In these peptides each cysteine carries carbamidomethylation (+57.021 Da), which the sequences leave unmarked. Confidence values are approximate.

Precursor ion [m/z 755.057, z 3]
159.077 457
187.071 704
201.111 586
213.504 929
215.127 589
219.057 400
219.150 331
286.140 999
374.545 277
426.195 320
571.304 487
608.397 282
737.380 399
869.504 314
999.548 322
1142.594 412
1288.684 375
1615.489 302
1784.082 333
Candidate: DAVFVGTGDLFAAMLLAWTHK 90%
Formula: C106H159N25O28S
Protein: Pyridoxal kinase (PDXK, O00764)
Position in protein: 227-247
Organism: Homo sapiens
Observed mass: 2262.149 Da
Peak labels:
159.077 457 a2
187.071 704 b2
201.111 586 unknown
213.504 929 unknown
215.127 589 unknown
219.057 400 unknown
219.150 331 unknown
286.140 999 b3
374.545 277 unknown
426.195 320 unknown
571.304 487 y4
608.397 282 unknown
737.380 399 unknown
869.504 314 unknown
999.548 322 y8
1142.594 412 unknown
1288.684 375 y11
1615.489 302 unknown
1784.082 333 unknown

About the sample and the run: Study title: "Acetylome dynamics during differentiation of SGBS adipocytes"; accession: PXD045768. The sample comes from Homo sapiens. Conditions of this sample: strain: SGBS; material: differentiating adipocytes (cells); treatment: adipogenic differentiation; extract: acetyl-lysine immunoaffinity enriched peptides. Protease for the digest: trypsin. The instrument used was Q Exactive HF.